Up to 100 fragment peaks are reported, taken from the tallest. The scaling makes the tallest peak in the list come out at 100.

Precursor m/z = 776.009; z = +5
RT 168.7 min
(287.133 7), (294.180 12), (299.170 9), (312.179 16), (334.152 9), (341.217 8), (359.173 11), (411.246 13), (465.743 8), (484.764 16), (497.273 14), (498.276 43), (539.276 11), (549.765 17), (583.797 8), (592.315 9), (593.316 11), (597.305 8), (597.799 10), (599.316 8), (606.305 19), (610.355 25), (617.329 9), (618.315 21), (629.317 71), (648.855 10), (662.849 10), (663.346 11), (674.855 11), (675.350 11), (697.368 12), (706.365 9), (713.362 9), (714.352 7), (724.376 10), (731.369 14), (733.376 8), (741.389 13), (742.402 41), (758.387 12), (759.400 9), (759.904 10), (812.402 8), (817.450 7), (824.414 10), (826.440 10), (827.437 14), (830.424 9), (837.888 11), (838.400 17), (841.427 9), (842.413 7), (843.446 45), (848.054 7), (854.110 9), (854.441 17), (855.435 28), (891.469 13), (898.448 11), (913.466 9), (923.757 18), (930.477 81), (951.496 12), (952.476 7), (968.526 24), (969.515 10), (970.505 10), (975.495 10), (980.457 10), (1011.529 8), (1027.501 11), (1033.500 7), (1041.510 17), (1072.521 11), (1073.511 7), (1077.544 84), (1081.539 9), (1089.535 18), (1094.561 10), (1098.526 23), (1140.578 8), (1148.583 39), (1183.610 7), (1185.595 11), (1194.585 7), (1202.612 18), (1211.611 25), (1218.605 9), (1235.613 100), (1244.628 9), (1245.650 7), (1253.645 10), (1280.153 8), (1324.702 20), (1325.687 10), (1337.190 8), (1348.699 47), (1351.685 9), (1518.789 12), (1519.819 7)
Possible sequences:
  FSPLTANLMNLLAENGRLGNTQGIISAFSTIMSVHR selected as M+2 (prob. 95%)
Modified residues: none
Theoretical neutral mass: 3873.0029 Da
Explained intensity: 56%
Backbone bonds with an ion: 19 of 35
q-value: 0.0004
Protein match: ATP synthase peripheral stalk subunit OSCP, mitochondrial (Atp5po, Q9DB20)
Organism: Mus musculus
Observed mass: 3875.009 Da (M+2 peak)
Annotation:
312.179  y2
411.246  y3
498.276  y4
629.317  y5
742.402  y6
843.446  y7
930.477  y8
465.743  y8 2+
1077.544  y9
539.276  y9 2+
1148.583  y10
1235.613  y11
618.315  y11 2+
1348.699  y12
674.855  y12 2+
1518.789  y14
759.904  y14 2+
1244.628  y23 2+
1280.153  y24 2+
891.469  y25 3+
617.329  b6
731.369  b7
975.495  b9
1089.535  b10
1202.612  b11
599.316  b6-H2O
713.362  b7-H2O
714.352  b7-NH3
826.440  b8-H2O
1072.521  b10-NH3
1185.595  b11-NH3
969.515  b18-H2O 2+
287.133  internal TAN
299.170  internal ANL
341.217  internal NLL
359.173  internal NLM
497.273  internal PLTAN
610.355  internal PLTANL
827.437  b8-H2O iso1

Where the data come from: This sample is of Mus musculus origin. The sample: genotype: wild type. Enzyme: trypsin. The measurements used Q Exactive Plus as the mass spectrometer and HCD for fragmentation.